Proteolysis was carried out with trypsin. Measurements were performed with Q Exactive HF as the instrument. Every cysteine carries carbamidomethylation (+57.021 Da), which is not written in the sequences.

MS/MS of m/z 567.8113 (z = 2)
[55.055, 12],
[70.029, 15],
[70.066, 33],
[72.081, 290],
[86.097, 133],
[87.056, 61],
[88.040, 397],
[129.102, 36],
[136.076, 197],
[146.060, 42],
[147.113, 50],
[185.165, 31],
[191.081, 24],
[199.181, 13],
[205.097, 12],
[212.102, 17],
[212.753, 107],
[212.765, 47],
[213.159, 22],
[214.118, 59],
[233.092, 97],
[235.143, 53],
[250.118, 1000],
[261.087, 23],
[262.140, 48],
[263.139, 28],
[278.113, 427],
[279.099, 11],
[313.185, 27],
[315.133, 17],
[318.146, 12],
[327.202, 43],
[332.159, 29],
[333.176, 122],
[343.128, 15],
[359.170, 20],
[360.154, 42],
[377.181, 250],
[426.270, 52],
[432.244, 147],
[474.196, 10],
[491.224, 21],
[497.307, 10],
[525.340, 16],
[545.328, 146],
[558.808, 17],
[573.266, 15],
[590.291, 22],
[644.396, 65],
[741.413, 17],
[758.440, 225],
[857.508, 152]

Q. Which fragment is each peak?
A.
- 72.081: immonium V
- 86.097: immonium L/I
- 87.056: a1
- 88.040: immonium D
- 129.102: y1-H2O
- 136.076: immonium Y
- 147.113: y1
- 185.165: internal-VI-CO
- 213.159: internal-VI
- 214.118: internal-VN
- 235.143: internal-YV-CO
- 250.118: a2
- 261.087: b2-NH3
- 262.140: y2
- 263.139: internal-YV
- 278.113: b2
- 313.185: internal-VNV
- 327.202: internal-NVI
- 333.176: y3
- 359.170: b3-H2O
- 360.154: b3-NH3
- 377.181: b3
- 426.270: internal-VNVI
- 432.244: y4
- 474.196: b4-NH3
- 491.224: b4
- 545.328: y5
- 558.808: prec-H2O++
- 573.266: b5-NH3
- 590.291: b5
- 644.396: y6
- 741.413: y7-NH3
- 758.440: y7
- 857.508: y8

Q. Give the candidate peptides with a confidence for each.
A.
* NYVNVIVADK - almost certain, 99%

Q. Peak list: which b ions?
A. b2, b3, b4 and b5.